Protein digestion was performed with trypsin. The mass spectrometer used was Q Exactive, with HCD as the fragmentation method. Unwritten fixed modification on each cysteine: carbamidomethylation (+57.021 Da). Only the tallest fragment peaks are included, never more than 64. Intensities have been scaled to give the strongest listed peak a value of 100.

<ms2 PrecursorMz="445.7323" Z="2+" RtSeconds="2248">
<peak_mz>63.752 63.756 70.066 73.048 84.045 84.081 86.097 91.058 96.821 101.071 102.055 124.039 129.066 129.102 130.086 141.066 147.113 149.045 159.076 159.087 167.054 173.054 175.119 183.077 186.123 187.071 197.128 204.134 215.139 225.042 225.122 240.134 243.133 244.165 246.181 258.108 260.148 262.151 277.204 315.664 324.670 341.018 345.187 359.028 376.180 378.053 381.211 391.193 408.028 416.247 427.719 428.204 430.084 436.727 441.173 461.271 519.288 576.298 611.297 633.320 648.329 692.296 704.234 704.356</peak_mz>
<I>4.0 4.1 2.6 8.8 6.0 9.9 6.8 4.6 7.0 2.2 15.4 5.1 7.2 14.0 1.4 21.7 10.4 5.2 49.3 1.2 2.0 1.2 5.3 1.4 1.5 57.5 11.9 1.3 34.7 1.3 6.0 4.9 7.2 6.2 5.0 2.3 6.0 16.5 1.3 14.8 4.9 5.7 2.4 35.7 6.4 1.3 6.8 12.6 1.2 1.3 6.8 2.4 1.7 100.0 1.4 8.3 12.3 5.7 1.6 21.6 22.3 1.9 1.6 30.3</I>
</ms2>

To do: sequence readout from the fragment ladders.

Precursor m/z 445.7323 at 2+ works out to 889.450 Da neutral mass.

y series, reading in from the C-terminus, initial value water plus a proton (19.018):
y1 175.119: +156.101 = R
y2 262.151: +87.032 = S
y3 391.193: +129.042 = E
y4 519.288: +128.095 = K
y5 648.329: +129.041 = E
MH+ exceeds the last y ion by 242.13, corresponding to a gap consistent with E + L/I, or K + N

Putting the steps together: <gap 242.13>EKESR. This is not a full sequence.

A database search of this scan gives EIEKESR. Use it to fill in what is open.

242.13: EI, 242.127 by calculation
Calculated mass 889.451 Da; observed 889.450 Da.

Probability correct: 99%
Fragment annotation: imm E-H2O = 84.045, imm K-NH3 = 84.081, imm L/I = 86.097, a1 = 102.055, y1 = 175.119, a2 = 215.139, b2-H2O = 225.122, b2 = 243.133, y4++ = 260.148, y2 = 262.151, y5-H2O++ = 315.664, y5++ = 324.670, y6++ = 381.211, y3 = 391.193, prec-H2O++ = 436.727, y4 = 519.288, b5-H2O = 611.297, y5 = 648.329